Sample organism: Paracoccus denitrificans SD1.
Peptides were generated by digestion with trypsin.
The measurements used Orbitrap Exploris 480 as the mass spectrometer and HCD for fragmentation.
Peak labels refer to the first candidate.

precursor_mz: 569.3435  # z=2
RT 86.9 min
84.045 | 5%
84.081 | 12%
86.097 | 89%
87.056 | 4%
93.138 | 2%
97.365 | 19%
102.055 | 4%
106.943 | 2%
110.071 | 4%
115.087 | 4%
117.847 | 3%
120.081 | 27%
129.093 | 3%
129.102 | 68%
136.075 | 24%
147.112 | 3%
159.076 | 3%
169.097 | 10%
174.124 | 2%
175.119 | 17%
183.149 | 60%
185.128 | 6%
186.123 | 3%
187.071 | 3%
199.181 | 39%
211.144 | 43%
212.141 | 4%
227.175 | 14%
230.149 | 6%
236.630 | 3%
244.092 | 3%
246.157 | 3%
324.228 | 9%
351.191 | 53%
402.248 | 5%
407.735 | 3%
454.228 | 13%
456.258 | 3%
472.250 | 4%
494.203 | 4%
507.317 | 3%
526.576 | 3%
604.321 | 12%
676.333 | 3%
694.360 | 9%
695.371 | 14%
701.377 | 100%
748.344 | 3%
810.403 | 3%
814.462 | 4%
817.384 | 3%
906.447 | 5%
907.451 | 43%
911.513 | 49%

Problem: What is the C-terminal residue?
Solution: R (arginine).

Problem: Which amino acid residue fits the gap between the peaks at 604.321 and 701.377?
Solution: That is a gap of 97.056, so it matches proline (P) (residue mass 97.053).

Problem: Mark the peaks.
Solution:
ion	m/z
immonium L/I	86.10
int. PA	169.10
y(1)	175.12
int. LP-28	183.15
a(2)	199.18
int. LP	211.14
b(2)	227.18
b(3)	324.23
y(7)^2+	351.19
y(4)	402.25
y(8)^2+	407.74
y(9)^2+	456.26
y(6)	604.32
y(7)	701.38
y(8)	814.46
y(9)	911.51

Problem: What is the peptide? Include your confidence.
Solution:
  LLPLPAMLGGR, near certain, 99%

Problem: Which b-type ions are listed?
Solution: b2 and b3.

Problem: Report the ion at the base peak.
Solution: Assignment for m/z 701.377: y(7), i.e. the last 7 residues (PAMLGGR), charge 1+.